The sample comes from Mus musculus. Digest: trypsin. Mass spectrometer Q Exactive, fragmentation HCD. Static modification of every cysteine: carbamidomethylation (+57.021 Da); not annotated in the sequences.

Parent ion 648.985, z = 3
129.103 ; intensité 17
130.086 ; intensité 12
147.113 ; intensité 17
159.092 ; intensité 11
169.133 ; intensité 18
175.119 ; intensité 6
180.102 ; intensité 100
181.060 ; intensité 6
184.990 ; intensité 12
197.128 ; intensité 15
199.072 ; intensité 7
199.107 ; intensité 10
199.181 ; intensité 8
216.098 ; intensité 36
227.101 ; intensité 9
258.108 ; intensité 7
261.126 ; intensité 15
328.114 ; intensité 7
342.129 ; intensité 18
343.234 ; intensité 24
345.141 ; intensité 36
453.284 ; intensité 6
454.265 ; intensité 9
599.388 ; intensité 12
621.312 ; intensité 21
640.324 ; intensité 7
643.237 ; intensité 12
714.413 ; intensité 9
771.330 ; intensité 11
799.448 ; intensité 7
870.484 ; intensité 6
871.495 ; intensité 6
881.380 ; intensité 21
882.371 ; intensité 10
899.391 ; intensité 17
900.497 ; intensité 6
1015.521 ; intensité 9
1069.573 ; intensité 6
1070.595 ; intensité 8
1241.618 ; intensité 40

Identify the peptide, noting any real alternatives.
LM(+15.99)SQEVPEDWDKQPVK
Match probability: 0.99

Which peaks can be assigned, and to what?
129.103 -> y1-H2O; 130.086 -> y1-NH3; 147.113 -> y1; 159.092 -> Imm-W; 197.128 -> b2-CH4SO; 261.126 -> b2; 342.129 -> internal PED; 343.234 -> y3; 345.141 -> internal SQE; 453.284 -> y4-H2O; 454.265 -> y4-NH3; 599.388 -> y5; 621.312 -> y10 2+; 643.237 -> internal PEDWD; 714.413 -> y6; 771.330 -> internal PEDWDK; 900.497 -> y7; 1015.521 -> y8; 1241.618 -> y10

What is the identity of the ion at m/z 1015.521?
The ion at m/z 1015.521 is y8, corresponding to the last 8 residues (DWDKQPVK), charge 1+.